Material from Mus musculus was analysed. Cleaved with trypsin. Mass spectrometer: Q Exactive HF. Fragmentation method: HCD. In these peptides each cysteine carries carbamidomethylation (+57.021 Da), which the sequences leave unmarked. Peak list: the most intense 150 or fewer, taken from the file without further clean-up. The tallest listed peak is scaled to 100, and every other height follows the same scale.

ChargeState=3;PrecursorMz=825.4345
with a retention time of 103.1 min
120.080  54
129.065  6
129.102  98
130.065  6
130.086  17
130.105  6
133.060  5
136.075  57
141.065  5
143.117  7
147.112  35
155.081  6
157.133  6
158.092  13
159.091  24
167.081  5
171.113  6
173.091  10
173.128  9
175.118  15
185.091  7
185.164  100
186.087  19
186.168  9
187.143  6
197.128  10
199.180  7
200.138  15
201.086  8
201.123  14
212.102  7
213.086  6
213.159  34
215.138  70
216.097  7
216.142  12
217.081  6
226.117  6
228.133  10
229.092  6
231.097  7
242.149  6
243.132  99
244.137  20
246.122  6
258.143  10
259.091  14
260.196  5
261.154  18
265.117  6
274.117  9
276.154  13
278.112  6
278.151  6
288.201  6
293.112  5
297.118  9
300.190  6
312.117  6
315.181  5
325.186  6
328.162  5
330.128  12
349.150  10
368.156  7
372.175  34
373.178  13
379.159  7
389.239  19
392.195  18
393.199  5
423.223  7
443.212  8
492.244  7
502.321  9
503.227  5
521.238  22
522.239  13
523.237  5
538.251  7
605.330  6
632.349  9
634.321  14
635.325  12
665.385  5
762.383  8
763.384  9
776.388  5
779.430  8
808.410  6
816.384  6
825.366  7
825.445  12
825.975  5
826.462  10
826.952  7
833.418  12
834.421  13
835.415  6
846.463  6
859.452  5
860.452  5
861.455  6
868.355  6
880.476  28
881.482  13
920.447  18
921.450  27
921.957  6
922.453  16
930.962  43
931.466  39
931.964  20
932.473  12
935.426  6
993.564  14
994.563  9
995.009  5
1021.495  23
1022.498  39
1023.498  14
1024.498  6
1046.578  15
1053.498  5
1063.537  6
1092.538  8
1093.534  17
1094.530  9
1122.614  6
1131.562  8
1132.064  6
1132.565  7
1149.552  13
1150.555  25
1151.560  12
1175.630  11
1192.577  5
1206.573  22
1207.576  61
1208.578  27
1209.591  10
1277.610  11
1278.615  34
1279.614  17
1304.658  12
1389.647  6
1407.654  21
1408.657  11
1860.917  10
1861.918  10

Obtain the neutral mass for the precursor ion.
The m/z less the proton mass (1.00728), all multiplied by 3, is 2473.282 Da.

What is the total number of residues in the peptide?
Number of residues: 22.

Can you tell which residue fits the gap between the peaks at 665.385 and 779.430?
Spacing 114.045 -> asparagine (N), residue mass 114.043.

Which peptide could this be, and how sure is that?
VISWKPPLDDGGSEITNYIIEK
Confidence in the match: highly likely, 90%
Close rivals: none

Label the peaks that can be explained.
  129.102 y1-H2O
  130.086 y1-NH3
  130.105 y1-H2O isotope
  136.075 Y immonium
  147.112 y1
  159.091 W immonium
  185.164 a2
  186.168 a2 isotope
  213.159 b2
  258.143 y2-H2O
  276.154 y2
  300.190 b3
  379.159 internal-TNY
  389.239 y3
  423.223 internal-PPLD
  492.244 internal-ITNY
  502.321 y4
  538.251 internal-PPLDD
  665.385 y5
  779.430 y6
  880.476 y7
  881.482 y7 isotope
  930.962 y17 2+
  931.466 y17 2+ isotope
  931.964 y17 2+ 2nd isotope
  932.473 y17 2+ 3rd isotope
  993.564 y8
  994.563 y8 isotope
  995.009 y18 2+
  1122.614 y9
  1131.562 y20 2+
  1132.064 y20 2+ isotope
  1132.565 y20 2+ 2nd isotope
  1860.917 y17
  1861.918 y17 isotope

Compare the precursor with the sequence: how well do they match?
m/z calculated: 825.4320. Resulting error: +3.1 ppm.